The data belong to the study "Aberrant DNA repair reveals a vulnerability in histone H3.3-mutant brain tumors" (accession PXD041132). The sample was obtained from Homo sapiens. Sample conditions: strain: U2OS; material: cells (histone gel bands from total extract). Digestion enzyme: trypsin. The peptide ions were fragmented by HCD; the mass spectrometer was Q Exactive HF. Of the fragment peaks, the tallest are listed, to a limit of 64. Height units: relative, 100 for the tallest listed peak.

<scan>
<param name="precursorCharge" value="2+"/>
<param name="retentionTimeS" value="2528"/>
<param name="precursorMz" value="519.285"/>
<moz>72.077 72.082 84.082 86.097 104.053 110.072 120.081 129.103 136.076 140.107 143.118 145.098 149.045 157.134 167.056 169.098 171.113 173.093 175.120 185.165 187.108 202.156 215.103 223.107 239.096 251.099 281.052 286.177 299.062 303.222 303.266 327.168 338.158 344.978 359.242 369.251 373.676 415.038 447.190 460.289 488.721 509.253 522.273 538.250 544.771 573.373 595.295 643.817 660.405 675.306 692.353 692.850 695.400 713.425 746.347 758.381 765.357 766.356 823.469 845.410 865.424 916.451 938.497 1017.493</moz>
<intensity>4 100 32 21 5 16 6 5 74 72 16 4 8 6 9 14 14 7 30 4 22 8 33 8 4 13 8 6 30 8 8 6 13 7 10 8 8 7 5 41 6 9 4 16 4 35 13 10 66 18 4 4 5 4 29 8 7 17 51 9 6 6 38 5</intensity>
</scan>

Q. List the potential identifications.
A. VDYSITK(prop)R
Probability: 0.90

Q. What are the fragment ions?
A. imm(V) = 72.082, imm(L/I) = 86.097, imm(Y) = 136.076, y1+ = 175.120, a2+ = 187.108, b2+ = 215.103, internal TK(prop) = 286.177, y2+ = 359.242, b4-H2O+ = 447.190, y3+ = 460.289, y4+ = 573.373, y5+ = 660.405, y6+ = 823.469, y7+ = 938.497

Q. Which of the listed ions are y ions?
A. y1, y2, y3, y4, y5, y6 and y7.